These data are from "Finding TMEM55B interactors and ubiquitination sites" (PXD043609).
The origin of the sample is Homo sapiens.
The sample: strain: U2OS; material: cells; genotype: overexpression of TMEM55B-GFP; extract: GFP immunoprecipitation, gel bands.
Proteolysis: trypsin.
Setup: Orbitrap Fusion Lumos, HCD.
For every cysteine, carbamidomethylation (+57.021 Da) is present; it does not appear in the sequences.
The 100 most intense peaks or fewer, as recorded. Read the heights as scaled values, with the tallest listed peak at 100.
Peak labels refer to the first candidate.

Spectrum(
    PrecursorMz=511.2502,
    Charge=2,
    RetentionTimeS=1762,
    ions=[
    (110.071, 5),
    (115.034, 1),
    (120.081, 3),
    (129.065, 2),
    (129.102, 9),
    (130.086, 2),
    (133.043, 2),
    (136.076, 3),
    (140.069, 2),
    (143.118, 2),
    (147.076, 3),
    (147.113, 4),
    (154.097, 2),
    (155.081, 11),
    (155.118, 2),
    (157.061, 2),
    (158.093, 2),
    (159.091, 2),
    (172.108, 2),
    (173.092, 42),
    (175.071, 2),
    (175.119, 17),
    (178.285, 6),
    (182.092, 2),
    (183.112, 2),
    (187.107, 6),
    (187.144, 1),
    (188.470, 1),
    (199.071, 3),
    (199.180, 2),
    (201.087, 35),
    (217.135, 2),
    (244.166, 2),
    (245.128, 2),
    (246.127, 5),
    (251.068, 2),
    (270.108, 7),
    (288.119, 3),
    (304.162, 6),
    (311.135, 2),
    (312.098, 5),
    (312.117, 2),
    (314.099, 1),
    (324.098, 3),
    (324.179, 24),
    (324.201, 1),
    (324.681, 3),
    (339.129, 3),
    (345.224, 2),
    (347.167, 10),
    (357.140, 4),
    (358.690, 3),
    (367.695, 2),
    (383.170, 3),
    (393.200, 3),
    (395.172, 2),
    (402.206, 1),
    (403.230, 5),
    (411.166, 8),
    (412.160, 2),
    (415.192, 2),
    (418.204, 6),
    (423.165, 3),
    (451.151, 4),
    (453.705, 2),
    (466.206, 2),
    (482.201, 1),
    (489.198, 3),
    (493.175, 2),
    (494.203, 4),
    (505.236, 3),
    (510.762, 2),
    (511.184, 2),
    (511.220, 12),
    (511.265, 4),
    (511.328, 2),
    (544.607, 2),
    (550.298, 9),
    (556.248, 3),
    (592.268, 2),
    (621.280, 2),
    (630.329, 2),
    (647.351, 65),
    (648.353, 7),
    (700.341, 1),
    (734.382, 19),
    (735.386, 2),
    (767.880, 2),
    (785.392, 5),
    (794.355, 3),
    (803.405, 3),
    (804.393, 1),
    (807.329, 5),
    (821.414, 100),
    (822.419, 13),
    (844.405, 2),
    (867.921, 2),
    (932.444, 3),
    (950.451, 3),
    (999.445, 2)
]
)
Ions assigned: {"175.119": "y1 +R", "304.162": "y2 +E", "403.230": "y3 +V", "550.298": "y4 +F", "647.351": "y5 +P", "324.179": "y5^2", "734.382": "y6 +S", "367.695": "y6^2", "821.414": "y7 +S", "950.451": "y8 +E", "201.087": "b2 +AE", "288.119": "b3 +S", "158.093": "y1-NH3", "630.329": "y5-NH3", "358.690": "y6-H2O^2", "803.405": "y7-H2O", "804.393": "y7-NH3", "402.206": "y7-H2O^2", "932.444": "y8-H2O", "270.108": "b3-H2O", "357.140": "b4-H2O", "173.092": "a2", "147.076": "int. SS-CO", "157.061": "int. SS-H2O", "175.071": "int. SS", "217.135": "int. PF-CO", "245.128": "int. PF", "120.081": "immonium F", "324.681": "y5^2+i", "648.353": "y5+i", "735.386": "y6+i", "822.419": "y7+i"}
Proposed peptide: AESSPFVER [very strong, 99%]
Elemental formula: C44H68N12O16
Theoretical neutral mass: 1020.4876 Da
Share of listed intensity explained: 65%
Backbone bonds with an ion: 8 of 8
Protein's organism: Homo sapiens
Neutral mass: 1020.486 Da
Cleavage: one end was not made by the enzyme
Residues whose order the peaks leave open: none